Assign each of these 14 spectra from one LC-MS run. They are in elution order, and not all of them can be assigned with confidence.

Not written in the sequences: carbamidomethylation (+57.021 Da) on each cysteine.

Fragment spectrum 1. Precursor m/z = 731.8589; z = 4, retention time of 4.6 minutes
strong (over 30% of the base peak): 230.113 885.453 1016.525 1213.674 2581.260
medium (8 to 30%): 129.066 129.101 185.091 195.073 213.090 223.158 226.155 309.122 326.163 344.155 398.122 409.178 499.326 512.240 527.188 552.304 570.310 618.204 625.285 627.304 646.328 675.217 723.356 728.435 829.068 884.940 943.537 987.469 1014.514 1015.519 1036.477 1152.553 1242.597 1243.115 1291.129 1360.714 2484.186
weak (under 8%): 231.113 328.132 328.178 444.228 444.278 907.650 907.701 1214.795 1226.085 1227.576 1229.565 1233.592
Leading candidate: TQNPPSQTSSQPSSHTSTQQSQTPVKR (90%)
Modifications: none | Elemental formula: C118H194N40O47
Annotation:
213.090 b2-NH3
230.113 b2
344.155 b3
409.178 PSSH internal
499.326 y4
625.285 b6
728.435 y6
884.940 y16²⁺
943.537 y8
1233.592 y23-H2O²⁺
1242.597 y23²⁺
1291.129 y24²⁺
1360.714 y12
2484.186 y23
2581.260 y24

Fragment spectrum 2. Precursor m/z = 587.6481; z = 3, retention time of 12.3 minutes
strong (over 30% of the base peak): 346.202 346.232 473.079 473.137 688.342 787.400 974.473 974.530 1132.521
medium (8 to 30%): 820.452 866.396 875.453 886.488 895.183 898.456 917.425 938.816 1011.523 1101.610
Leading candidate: ERAPYAVVGDATVEKR (60%)
Annotation:
688.342 b6
787.400 b7
875.453 y8
886.488 b8
974.530 y9

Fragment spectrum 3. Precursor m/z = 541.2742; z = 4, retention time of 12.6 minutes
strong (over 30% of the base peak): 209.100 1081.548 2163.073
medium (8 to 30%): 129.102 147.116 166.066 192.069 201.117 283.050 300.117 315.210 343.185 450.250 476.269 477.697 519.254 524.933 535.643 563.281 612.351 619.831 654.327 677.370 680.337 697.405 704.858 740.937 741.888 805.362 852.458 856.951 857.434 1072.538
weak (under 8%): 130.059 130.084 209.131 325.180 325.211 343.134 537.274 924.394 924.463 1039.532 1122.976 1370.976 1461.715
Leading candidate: AHIQTEEDKRDYISSLEK (90%)
Modifications: none | Elemental formula: C92H148N26O34
Annotation:
129.102 y1-H2O
209.100 b2
450.250 b4
476.269 y4
619.831 y10²⁺
680.337 b6
741.888 y12²⁺
924.394 b8

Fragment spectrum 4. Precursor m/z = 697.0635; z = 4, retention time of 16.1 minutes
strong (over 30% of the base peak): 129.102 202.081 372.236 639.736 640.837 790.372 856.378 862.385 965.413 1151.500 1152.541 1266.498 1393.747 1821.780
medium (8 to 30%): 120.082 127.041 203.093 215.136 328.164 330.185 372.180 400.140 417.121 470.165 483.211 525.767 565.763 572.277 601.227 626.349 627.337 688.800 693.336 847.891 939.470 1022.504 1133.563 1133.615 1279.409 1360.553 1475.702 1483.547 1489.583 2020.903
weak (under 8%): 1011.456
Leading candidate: SNTDFSIAKPSLEEDGEDDESSEKR (90%)
Modifications: none | Elemental formula: C113H177N31O51
Annotation:
120.082 imm(F)
202.081 b2
400.140 b4-H2O
417.121 DGED internal
483.211 y8²⁺
965.413 y8
1151.500 y10
1266.498 y11
1821.780 y16
2020.903 y18

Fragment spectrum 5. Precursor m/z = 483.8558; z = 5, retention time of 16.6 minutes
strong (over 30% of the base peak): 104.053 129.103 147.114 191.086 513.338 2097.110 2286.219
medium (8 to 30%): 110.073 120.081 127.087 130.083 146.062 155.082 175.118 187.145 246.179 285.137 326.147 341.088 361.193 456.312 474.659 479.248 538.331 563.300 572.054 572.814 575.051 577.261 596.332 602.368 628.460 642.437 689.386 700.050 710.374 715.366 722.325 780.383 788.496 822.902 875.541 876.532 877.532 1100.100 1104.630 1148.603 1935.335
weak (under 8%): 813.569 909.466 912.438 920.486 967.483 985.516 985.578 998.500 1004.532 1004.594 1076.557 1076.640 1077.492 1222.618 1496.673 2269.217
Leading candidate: MSTHFHGLKEGDTVSFKGPIVK (90%)
Modifications: none | Elemental formula: C109H171N29O31S
Annotation:
104.053 imm(M)
110.073 imm(H)
120.081 imm(F)
129.103 y1-H2O
147.114 y1
191.086 a2
246.179 y2
326.147 STH internal
456.312 y4
513.338 y5
538.331 y10²⁺
788.496 y7
875.541 y8
1076.557 b20-H2O²⁺

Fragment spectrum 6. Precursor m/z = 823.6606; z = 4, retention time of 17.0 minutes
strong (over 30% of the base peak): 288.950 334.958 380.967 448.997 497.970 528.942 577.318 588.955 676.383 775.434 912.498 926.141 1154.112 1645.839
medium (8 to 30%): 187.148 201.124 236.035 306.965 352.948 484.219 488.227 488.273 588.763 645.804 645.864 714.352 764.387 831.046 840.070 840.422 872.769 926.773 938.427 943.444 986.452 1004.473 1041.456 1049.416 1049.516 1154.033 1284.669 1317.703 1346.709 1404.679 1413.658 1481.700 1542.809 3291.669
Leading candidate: TIDGEVHAYPTVETVHKDNICHVVYAPAR (90%)
Modifications: only the fixed ones | Elemental formula: C145H223N41O45S
Annotation:
187.148 a2
577.318 y5
676.383 y6
775.434 y7
840.422 y14²⁺
872.769 b23³⁺
912.498 y8
926.141 y24³⁺
986.452 b9
1542.809 y13

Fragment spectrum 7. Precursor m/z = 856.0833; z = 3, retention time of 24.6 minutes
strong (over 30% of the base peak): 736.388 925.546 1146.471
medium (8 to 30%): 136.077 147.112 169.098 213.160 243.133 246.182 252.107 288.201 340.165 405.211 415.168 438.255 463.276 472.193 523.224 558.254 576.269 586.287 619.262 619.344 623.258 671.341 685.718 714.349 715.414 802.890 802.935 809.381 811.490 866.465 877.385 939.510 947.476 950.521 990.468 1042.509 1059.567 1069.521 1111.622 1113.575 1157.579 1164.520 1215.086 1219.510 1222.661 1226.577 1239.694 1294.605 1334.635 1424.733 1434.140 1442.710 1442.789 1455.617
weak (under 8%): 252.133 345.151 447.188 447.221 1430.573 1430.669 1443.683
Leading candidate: HNYVFTDEGTYQWPLTRPDVK (99%)
Modifications: none | Elemental formula: C118H168N30O35
Annotation:
136.077 imm(Y)
147.112 y1
246.182 y2
252.107 b2
415.168 b3
463.276 y8²⁺
523.224 b9-H2O²⁺
715.414 y6
877.385 b7
925.546 y8
1111.622 y9
1146.471 b10-H2O
1215.086 y20²⁺
1222.661 y10-NH3
1239.694 y10
1455.617 b12

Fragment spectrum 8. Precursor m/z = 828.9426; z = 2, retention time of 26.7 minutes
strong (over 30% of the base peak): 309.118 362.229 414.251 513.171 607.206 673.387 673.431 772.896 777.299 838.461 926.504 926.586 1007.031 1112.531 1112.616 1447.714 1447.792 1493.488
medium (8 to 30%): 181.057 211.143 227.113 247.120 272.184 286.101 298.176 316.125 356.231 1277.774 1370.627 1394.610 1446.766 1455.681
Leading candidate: LPSDEELTVQLASVR (90%)
Modifications: none | Elemental formula: C71H121N19O26
Annotation:
211.143 b2
298.176 b3
414.251 y4-H2O
673.387 y6
1112.531 b10
1446.766 y13

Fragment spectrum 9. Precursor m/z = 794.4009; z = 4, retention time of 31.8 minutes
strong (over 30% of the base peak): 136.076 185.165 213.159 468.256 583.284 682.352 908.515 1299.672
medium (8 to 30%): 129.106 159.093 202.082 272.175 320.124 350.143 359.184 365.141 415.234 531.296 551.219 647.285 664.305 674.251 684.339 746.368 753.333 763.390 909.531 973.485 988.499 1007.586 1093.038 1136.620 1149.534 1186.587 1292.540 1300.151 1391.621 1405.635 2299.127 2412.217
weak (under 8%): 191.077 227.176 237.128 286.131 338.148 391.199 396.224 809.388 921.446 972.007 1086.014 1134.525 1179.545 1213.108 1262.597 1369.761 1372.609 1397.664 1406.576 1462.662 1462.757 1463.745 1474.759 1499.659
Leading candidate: VLNSYWINQDSTYKYYEVILVDPSHK (90%)
Modifications: none | Elemental formula: C148H216N34O44
Annotation:
136.076 imm(Y)
159.093 imm(W)
185.165 a2
202.082 NS internal
213.159 b2
227.176 IL internal
396.224 b4-H2O
468.256 y4
583.284 y5
682.352 y6
763.390 b6
908.515 y8
973.485 b8-NH3
1007.586 y9
1093.038 y18²⁺
1136.620 y10
1299.672 y11
1462.757 y12
2299.127 y19
2412.217 y20

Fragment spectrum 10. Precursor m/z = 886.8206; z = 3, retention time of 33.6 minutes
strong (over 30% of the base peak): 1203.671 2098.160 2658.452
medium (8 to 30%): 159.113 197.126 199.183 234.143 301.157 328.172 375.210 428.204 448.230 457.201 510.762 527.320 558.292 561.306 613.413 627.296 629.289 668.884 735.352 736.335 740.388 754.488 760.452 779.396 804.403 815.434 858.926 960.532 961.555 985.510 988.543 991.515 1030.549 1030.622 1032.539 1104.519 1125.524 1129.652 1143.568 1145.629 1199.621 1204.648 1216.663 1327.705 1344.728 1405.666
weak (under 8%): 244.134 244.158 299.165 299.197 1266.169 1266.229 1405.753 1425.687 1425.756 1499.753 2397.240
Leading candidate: SVNFIKDLLVNAQANAEAKGLEVSK (90%)
Modifications: none | Elemental formula: C117H196N32O38
Annotation:
159.113 a2
234.143 y2
561.306 b5
760.452 y7
960.532 y9
1129.652 b10
1145.629 y11
1199.621 y12-NH3
1204.648 b23-NH3²⁺
1216.663 y12
1327.705 y13-NH3
1344.728 y13
1425.756 b13-NH3
2098.160 y20
2658.452 precursor

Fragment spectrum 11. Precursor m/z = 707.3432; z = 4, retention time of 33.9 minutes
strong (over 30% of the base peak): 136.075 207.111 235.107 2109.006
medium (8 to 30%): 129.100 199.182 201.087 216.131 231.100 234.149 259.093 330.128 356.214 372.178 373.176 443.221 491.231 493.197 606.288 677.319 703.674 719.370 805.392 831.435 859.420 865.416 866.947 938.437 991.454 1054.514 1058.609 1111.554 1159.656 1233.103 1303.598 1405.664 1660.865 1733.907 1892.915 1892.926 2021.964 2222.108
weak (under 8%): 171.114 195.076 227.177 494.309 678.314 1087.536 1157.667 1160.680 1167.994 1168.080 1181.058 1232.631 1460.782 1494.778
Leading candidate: YAEEIISECAEAWDKLIKGEAADSK (90%)
Modifications: only the fixed ones | Elemental formula: C123H192N30O44S
Annotation:
136.075 imm(Y)
199.182 II-CO internal
201.087 AE internal
207.111 a2
216.131 y2-H2O
227.177 II internal
231.100 EE-CO internal
234.149 y2
235.107 b2
259.093 EE internal
372.178 EEI internal
493.197 b4
606.288 b5
677.319 y7
719.370 b6
805.392 y8
1054.514 y19²⁺
1159.656 y11
1460.782 y13
1660.865 y15
2021.964 b17

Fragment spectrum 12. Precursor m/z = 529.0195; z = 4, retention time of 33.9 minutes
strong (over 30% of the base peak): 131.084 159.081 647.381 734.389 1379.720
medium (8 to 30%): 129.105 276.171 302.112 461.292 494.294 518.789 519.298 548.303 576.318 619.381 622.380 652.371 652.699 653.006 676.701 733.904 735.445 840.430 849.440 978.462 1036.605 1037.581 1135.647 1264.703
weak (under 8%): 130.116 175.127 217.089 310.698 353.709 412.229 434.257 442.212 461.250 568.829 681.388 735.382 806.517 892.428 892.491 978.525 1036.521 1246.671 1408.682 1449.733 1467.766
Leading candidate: SAFKNVSDEVDDALKAFTR (90%)
Modifications: none | Elemental formula: C92H145N25O32
Annotation:
131.084 a2
159.081 b2
276.171 y2
518.789 y9²⁺
622.380 y5
734.389 b7
735.445 y6
840.430 y15²⁺
978.462 b9
1135.647 y10
1246.671 y11-H2O
1379.720 y12

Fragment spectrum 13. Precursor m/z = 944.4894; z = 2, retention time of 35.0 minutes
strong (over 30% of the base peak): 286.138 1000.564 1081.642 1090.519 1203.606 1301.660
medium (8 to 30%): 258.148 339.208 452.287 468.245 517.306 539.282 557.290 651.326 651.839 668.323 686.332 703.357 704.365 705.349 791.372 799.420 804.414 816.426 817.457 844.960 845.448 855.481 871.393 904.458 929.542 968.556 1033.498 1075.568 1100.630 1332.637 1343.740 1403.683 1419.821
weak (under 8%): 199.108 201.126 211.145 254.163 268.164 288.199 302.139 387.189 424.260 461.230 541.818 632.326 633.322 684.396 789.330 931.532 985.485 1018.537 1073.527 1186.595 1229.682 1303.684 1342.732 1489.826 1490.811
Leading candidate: EAPTFNEVALIADEIQK (90%)
Modifications: none | Elemental formula: C84H134N20O29
Annotation:
258.148 y2-NH3
517.306 y4
541.818 y10-NH3²⁺
632.326 y5
686.332 y6-NH3
703.357 y6
789.330 b7
799.420 y7-NH3
871.393 b8-NH3
929.542 y8
1000.564 y9
1081.642 y10-H2O
1342.732 y12

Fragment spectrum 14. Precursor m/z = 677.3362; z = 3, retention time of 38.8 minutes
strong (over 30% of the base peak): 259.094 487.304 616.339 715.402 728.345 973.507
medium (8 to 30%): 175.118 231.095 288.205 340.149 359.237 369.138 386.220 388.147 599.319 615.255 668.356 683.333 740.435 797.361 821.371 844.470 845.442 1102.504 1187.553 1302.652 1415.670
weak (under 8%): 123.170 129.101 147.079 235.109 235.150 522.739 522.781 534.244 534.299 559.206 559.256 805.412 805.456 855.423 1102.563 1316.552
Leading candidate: DLEQELSIEEEVEQALR (99%)
Modifications: none | Elemental formula: C85H140N22O35
Annotation:
175.118 y1
231.095 EE-CO internal
259.094 EE internal
288.205 y2
340.149 b3-H2O
359.237 y3
487.304 y4
599.319 y5-NH3
615.255 b5
616.339 y5
715.402 y6
728.345 b6
797.361 b7-H2O
973.507 y8
1302.652 y11

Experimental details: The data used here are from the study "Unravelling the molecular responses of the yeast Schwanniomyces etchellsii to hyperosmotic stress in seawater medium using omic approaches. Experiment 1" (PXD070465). Schwanniomyces etchellsii was grown in freshwater-based (YPD) or seawater-based (SW-YPD) medium and sampled at different growth stages. Proteomes were compared to find molecular features behind its halotolerance. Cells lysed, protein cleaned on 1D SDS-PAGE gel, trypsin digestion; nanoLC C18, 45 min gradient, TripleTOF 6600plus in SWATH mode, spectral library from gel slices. Sample details: organism: Schwanniomyces etchellsii; strain: CECT 11406; material: yeast cells. The peptides come from proteins digested with trypsin. MS instrument: TripleTOF 6600+.